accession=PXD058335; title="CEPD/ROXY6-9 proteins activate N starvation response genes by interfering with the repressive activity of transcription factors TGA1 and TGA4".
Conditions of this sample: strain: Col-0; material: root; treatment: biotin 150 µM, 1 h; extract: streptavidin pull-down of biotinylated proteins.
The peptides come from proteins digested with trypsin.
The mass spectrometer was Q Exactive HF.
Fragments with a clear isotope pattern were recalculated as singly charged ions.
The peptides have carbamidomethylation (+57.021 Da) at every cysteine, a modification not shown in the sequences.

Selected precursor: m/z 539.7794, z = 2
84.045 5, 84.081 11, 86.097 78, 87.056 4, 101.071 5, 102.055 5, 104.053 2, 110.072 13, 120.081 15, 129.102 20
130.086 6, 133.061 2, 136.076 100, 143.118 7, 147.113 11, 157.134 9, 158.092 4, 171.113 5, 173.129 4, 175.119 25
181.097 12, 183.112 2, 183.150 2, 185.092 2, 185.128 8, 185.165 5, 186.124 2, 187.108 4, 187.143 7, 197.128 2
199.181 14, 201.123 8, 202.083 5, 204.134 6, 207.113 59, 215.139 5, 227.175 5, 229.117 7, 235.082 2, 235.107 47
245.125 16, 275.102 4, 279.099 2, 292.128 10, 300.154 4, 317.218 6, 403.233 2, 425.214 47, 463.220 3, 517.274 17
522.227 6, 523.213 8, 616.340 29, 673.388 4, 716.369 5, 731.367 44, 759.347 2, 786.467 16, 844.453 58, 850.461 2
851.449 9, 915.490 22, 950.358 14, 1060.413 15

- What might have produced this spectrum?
  YALDVNVER
Reliability: 99%
Competing matches: n/a

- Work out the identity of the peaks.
  84.045 is imm(E-H2O); 86.097 is imm(L/I); 87.056 is imm(N); 102.055 is imm(E); 136.076 is imm(Y); 157.134 is int AL-CO; 158.092 is y1-NH3; 175.119 is y1; 185.128 is int AL; 201.123 is int LD-CO; 207.113 is a2; 229.117 is int LD; 235.107 is b2; 300.154 is int ALD; 403.233 is y3; 463.220 is b4; 517.274 is y4; 616.340 is y5; 731.367 is y6; 844.453 is y7; 915.490 is y8

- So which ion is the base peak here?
  m/z 136.076, ion imm(Y), the immonium ion of tyrosine.

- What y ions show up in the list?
  y1, y3, y4, y5, y6, y7 and y8.

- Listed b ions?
  b2 and b4.